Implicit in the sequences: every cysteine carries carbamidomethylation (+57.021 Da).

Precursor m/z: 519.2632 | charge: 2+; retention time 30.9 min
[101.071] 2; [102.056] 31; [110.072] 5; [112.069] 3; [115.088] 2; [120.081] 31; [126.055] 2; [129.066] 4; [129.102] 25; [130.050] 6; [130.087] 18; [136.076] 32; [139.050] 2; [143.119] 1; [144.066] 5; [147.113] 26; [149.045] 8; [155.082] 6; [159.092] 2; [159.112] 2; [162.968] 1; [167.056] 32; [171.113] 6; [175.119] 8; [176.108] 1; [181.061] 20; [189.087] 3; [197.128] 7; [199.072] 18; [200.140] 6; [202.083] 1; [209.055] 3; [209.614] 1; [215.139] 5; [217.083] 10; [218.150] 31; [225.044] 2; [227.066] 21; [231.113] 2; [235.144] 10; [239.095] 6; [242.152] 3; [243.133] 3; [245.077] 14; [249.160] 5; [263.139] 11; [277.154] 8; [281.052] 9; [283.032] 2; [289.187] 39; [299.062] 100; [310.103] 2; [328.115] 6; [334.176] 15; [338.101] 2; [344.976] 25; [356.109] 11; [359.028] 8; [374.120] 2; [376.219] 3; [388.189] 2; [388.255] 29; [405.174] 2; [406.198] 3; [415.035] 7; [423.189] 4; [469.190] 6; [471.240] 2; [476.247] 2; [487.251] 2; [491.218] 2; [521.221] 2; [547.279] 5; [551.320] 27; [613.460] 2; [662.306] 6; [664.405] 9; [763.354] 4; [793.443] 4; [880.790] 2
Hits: {"EDELYVAAK": 0.99}
Chemical formula: C46H72N10O17
Share of listed intensity explained: 46%
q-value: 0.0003
Measured neutral mass: 1036.512 Da
Order not shown by the fragments: E1-D2
Labelled peaks:
m/z 102.056: a1
m/z 129.102: y1-H2O
m/z 130.087: y1-NH3
m/z 136.076: imm(Y)
m/z 147.113: y1
m/z 200.140: y2-H2O
m/z 217.083: a2
m/z 218.150: y2
m/z 227.066: b2-H2O
m/z 242.152: int(VAA)
m/z 245.077: b2
m/z 289.187: y3
m/z 334.176: int(YVA)
m/z 356.109: b3-H2O
m/z 374.120: b3
m/z 388.189: int(ELY-H2O)
m/z 388.255: y4
m/z 406.198: int(ELY)
m/z 469.190: b4-H2O
m/z 521.221: int(DELY)
m/z 551.320: y5
m/z 664.405: y6
m/z 793.443: y7

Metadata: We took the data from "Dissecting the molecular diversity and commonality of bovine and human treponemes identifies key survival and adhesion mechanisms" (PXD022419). Cell pellets lysed in SDS/DTT with heating and sonication, FASP digestion with trypsin, desalted; nanoLC on a 50 cm C18 column with a 90 min gradient; Q Exactive data-dependent top-10 HCD. Digestion was done with trypsin. Run on Q Exactive.